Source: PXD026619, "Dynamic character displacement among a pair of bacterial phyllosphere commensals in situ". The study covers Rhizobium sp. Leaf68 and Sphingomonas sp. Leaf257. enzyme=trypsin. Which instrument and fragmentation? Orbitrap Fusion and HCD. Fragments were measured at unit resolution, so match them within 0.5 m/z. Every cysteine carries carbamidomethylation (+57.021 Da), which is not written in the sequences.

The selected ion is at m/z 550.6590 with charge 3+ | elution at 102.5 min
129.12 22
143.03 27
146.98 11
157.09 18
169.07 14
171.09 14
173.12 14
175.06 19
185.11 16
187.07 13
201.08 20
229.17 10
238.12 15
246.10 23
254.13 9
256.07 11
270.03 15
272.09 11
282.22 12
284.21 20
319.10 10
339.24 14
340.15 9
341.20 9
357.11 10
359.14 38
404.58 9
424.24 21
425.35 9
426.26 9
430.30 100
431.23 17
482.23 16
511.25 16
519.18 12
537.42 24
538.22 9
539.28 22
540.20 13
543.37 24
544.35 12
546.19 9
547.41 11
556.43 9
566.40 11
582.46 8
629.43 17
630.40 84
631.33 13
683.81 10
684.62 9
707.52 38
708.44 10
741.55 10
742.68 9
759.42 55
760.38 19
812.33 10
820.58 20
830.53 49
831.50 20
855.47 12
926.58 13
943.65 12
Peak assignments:
175.06 → y1
246.10 → y2
359.14 → y3
430.30 → y4
543.37 → y5
630.40 → y6
759.42 → y7
830.53 → y8
943.65 → y9
556.43 → y11^2
683.81 → y14^2
171.09 → b2
284.21 → b3
539.28 → b6
707.52 → b8
820.58 → b9
157.09 → y1-H2O
229.17 → y2-NH3
431.23 → y4 13C
631.33 → y6 13C
708.44 → b8 13C
760.38 → y7 13C
831.50 → y8 13C
Potential peptides:
* LGLPSAPAIAESLAIAR (0.99)
Monoisotopic mass: 1648.9512 Da | Mass error: +2.4 ppm | Explained intensity: 55% | Bonds covered: 12 of 16 | Precursor neutral mass: 1648.955 Da | Residues whose order the peaks leave open: L1-G2, P4-A6, P7-A8